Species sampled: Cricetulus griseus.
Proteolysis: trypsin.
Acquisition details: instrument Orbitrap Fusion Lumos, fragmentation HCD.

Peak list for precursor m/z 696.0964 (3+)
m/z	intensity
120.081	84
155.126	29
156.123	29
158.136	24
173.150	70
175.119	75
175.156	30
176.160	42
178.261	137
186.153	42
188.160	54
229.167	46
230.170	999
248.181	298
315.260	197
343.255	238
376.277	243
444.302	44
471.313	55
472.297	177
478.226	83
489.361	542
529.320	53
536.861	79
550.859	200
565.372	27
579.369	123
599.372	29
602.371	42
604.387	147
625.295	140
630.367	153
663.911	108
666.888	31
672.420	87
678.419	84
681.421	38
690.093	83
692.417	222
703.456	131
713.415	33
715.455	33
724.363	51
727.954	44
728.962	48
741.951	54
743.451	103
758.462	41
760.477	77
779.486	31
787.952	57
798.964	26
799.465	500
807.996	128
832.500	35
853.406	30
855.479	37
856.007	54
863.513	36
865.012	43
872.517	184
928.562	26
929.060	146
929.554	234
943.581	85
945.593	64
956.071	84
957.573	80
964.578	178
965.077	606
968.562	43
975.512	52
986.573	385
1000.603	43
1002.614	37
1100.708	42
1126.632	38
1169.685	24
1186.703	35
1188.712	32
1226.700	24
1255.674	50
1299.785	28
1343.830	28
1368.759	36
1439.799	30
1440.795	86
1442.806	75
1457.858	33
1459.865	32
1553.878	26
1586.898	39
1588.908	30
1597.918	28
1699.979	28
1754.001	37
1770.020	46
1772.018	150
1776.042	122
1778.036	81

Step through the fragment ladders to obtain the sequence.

Converting the precursor at m/z 696.0964 (3+) to neutral mass gives 2085.267 Da.

y series, C-terminal residue first, counted from water plus a proton (19.018):
y1 376.277: +357.259 = K(+229.16)
y2 489.361: +113.084 = L/I
y3 604.387: +115.026 = D
y4 703.456: +99.069 = V
y5 832.500: +129.044 = E
y6 929.554: +97.054 = P
y7 986.573: +57.019 = G
y8 1343.830: +357.257 = K(+229.16)
Gap between the last y ion and the whole peptide (MH+): 742.44 = a gap, left open

b ladder (N-terminus first), start = proton (1.007):
b1 343.255: +342.248 = L/I with the terminal +229.16
b2 472.297: +129.042 = E
b3 529.320: +57.023 = G
b4 630.367: +101.047 = T
b5 743.451: +113.084 = L/I
b6 1100.708: +357.257 = K(+229.16)
b ion 1597.918: +497.210 = a gap, left open
From the last b ion to the whole peptide (MH+ - H2O): 470.35 = a mass that would fit K(+229.16) + L/I

Answer: the peptide is [TMT6plex]-IEGTLK[TMT6plex]GPEVDLK[TMT6plex], with calculated mass 2085.265 Da. The ladders do not distinguish L from I.

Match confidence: confident
Labelled peaks: {"intact tag": 230.170, "a1": 315.260, "b1": 343.255, "y1": 376.277, "a2": 444.302, "b2": 472.297, "y2": 489.361, "b3": 529.320, "b6++": 550.859, "b7++": 579.369, "a4": 602.371, "y3": 604.387, "b4": 630.367, "y8-NH3++": 663.911, "y8++": 672.420, "parent-H2O+++": 690.093, "b9++": 692.417, "y4": 703.456, "a5": 715.455, "y9++": 728.962, "b10++": 741.951, "b5": 743.451, "y10++": 779.486, "b11++": 799.465, "y11++": 807.996, "y5": 832.500, "b12++": 856.007, "y12-H2O++": 863.513, "y12++": 872.517, "y6": 929.554, "y7-H2O": 968.562, "y7": 986.573, "b6": 1100.708, "y8": 1343.830, "b11": 1597.918}